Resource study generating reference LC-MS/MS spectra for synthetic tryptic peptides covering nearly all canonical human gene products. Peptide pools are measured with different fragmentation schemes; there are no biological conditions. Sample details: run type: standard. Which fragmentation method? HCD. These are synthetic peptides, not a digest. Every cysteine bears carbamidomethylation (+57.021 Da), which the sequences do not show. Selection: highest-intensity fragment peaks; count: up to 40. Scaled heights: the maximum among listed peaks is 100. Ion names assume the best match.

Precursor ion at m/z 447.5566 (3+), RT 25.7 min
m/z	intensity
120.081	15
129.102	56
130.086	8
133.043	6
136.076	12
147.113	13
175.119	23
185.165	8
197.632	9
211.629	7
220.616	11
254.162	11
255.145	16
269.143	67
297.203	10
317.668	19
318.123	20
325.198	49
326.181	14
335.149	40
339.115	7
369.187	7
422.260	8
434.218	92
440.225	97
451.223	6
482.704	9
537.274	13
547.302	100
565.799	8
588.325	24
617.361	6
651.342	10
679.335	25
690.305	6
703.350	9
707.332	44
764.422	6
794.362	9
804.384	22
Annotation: {"175.119": "y1", "335.149": "y2", "434.218": "y3", "547.302": "y4", "707.332": "y5", "804.384": "y6", "451.223": "y7^2+", "369.187": "b3", "440.225": "b4", "220.616": "b4^2+", "537.274": "b5", "269.143": "b5^2+", "317.668": "b6^2+", "794.362": "b7", "318.123": "y2-NH3", "690.305": "y5-NH3", "254.162": "int PR", "325.198": "int PRA", "679.335": "int PRAPPC", "133.043": "imm C(cam)"}
Possible peptides:
1) DPRAPPCLVCR [firm]
Mods: only the fixed ones
Calculated monoisotopic mass: 1339.6489 Da
Neutral mass: 1339.648 Da
Residues the ladder does not order: D1-R3